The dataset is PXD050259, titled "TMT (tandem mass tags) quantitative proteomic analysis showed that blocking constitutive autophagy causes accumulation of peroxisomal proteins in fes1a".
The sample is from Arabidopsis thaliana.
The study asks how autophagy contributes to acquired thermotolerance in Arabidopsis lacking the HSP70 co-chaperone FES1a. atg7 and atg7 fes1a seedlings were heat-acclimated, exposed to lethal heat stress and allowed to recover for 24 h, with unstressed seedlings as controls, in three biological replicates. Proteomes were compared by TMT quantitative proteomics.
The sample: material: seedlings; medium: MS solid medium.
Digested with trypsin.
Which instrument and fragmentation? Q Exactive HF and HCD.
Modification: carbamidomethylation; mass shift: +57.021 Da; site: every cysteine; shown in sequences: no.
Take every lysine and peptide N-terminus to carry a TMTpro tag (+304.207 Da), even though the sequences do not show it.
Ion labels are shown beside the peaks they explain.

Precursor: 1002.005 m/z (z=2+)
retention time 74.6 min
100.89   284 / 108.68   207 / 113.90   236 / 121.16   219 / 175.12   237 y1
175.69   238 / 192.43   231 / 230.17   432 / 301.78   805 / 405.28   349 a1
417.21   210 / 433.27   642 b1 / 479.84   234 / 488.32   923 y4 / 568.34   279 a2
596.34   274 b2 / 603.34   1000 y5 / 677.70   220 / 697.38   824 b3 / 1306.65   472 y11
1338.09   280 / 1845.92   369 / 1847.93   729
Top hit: QYTPEQYADDLISR
Certainty: 0.90
Mods: only the fixed ones | Molecular formula: C82[13C]7H136N20[15N]2O30 | Matched intensity: 52% | Observed mass: 2001.995 Da | Residues whose order the peaks leave open: P4-D9, L11-S13